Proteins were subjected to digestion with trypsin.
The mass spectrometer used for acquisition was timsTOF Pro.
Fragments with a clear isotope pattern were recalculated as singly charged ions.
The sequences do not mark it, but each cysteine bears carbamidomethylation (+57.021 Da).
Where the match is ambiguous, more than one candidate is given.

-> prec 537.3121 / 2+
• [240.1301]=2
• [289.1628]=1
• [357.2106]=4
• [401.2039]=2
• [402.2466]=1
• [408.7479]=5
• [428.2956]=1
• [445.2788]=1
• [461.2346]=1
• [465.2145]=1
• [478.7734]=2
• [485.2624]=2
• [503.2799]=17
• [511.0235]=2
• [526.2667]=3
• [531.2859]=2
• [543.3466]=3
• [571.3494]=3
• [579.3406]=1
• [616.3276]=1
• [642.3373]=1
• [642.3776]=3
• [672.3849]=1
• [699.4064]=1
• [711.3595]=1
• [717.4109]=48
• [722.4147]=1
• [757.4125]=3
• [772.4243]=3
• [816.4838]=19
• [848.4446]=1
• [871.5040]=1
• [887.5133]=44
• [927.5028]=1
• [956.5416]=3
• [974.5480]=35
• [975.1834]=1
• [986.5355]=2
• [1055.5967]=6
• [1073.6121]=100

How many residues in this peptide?
10 residues.

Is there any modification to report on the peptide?
Yes. Modification(s): hydroxyisobutyrylation on K5.

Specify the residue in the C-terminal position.
Lysine, K.

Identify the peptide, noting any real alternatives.
VSAVK(+86.04)ADLGK (good, 90%)

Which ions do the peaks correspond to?
b3-H2O (240.1301) | b4 (357.2106) | int. K(+86.04)AD (401.2039) | y7²⁺ (408.7479) | y9-H2O²⁺ (478.7734) | y5-H2O (485.2624) | y5 (503.2799) | a5 (543.3466) | b5 (571.3494) | b6 (642.3776) | y6-H2O (699.4064) | y6 (717.4109) | b7 (757.4125) | y7 (816.4838) | y8 (887.5133) | b9 (927.5028) | y9-H2O (956.5416) | y9 (974.5480) | parent (1073.6121)

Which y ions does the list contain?
y5, y6, y7, y8 and y9.

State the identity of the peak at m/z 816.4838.
The annotation at m/z 816.4838 is y7, which stands for the last 7 residues (VKADLGK), charge 1+.

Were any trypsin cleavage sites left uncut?
It has none.